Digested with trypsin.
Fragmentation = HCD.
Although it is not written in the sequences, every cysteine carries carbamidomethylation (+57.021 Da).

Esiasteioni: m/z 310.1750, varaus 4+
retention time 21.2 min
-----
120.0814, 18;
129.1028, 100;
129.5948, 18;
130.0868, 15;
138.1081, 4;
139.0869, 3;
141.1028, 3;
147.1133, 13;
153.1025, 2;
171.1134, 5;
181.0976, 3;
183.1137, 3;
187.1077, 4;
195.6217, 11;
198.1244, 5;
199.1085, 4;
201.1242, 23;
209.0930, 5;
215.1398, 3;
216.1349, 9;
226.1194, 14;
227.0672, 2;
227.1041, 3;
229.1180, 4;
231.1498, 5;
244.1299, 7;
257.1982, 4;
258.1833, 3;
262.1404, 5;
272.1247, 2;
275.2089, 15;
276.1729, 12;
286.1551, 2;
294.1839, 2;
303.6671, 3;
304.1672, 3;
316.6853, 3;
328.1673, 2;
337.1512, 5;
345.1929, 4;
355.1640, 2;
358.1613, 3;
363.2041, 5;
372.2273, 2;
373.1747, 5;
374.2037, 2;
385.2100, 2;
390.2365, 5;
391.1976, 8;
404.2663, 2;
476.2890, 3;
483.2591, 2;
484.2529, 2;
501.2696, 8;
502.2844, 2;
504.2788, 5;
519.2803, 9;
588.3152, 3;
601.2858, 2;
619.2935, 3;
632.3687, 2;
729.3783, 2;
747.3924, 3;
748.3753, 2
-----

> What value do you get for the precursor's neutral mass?
Take the m/z, subtract 1.00728, multiply what remains by 4, and you get 1236.671 Da.

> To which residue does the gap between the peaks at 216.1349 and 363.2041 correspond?
The residue matching the gap of 147.0692 is phenylalanine (F), residue mass 147.0684.

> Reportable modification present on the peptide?
No, none.

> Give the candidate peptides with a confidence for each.
SKFKDLEDKK
Posterior probability: 0.99

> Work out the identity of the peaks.
y_1+ at 147.11, y_2+ at 275.21, y_2++ at 138.11, y_3+ at 390.24, y_3++ at 195.62, y_4+ at 519.28, y_5+ at 632.37, y_5++ at 316.69, y_6+ at 747.39, y_6++ at 374.20, b_2+ at 216.13, b_3+ at 363.20, b_5++ at 303.67, y_1-H2O+ at 129.10, y_1-NH3+ at 130.09, y_2-H2O+ at 257.20, y_2-NH3+ at 258.18, y_2-NH3++ at 129.59, y_3-H2O+ at 372.23, y_3-NH3++ at 187.11, y_4-H2O+ at 501.27, y_6-H2O+ at 729.38, b_2-H2O+ at 198.12, b_2-NH3+ at 199.11, b_3-H2O+ at 345.19, b_5-H2O+ at 588.32, internal-EDK-H2O at 355.16, internal-DLE at 358.16, internal-EDK at 373.17, internal-FKD at 391.20, internal-KFK at 404.27, immonium F at 120.08

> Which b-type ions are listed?
b2, b3 and b5.

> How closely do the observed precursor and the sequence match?
The calculated m/z comes out at 310.1751, for an error of -0.4 ppm.

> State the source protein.
Ubiquitin carboxyl-terminal hydrolase 14 (USP14, P54578), residues 372 to 381.